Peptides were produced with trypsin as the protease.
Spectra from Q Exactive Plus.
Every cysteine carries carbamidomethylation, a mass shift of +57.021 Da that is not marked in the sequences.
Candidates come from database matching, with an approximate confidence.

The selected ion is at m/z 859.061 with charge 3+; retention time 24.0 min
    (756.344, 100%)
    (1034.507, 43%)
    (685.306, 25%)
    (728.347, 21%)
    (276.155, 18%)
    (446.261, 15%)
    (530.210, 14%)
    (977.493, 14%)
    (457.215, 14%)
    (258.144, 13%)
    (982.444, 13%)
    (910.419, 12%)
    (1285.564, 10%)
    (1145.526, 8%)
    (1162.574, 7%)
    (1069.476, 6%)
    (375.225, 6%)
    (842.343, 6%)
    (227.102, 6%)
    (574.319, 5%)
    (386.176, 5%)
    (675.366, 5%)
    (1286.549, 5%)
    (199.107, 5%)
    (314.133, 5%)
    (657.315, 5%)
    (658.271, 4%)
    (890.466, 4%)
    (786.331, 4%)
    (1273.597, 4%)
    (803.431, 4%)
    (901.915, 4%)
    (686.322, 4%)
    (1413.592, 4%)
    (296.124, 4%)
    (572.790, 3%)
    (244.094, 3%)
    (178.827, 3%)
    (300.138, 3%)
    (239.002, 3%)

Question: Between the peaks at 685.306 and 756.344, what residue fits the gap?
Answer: The residue matching the gap of 71.038 is alanine (A), residue mass 71.037.

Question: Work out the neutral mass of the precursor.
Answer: 2574.161 Da, i.e. (m/z − 1.00728) × 3.

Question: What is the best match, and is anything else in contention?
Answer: GRGDAPMAPESTDQQGSSQTQAVEK
ID confidence: 99%

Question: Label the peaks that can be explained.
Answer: 199.107 -> int(PE-CO); 227.102 -> int(PE); 244.094 -> int(DQ); 258.144 -> y2-H2O; 276.155 -> y2; 296.124 -> int(PES-H2O); 300.138 -> int(APM); 314.133 -> int(PES); 375.225 -> y3; 386.176 -> b4; 446.261 -> y4; 457.215 -> b5; 530.210 -> int(PESTD); 572.790 -> y11-H2O²⁺; 574.319 -> y5; 657.315 -> a7; 658.271 -> int(PESTDQ); 675.366 -> y6; 685.306 -> b7; 728.347 -> a8; 756.344 -> b8; 803.431 -> y7; 890.466 -> y8; 901.915 -> y17-NH3²⁺; 910.419 -> y17²⁺; 977.493 -> y9; 982.444 -> b10; 1034.507 -> y10; 1069.476 -> b11; 1145.526 -> y11-NH3; 1162.574 -> y11; 1273.597 -> y12-NH3; 1285.564 -> b13; 1413.592 -> b14

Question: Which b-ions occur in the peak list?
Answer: b4, b5, b7, b8, b10, b11, b13 and b14.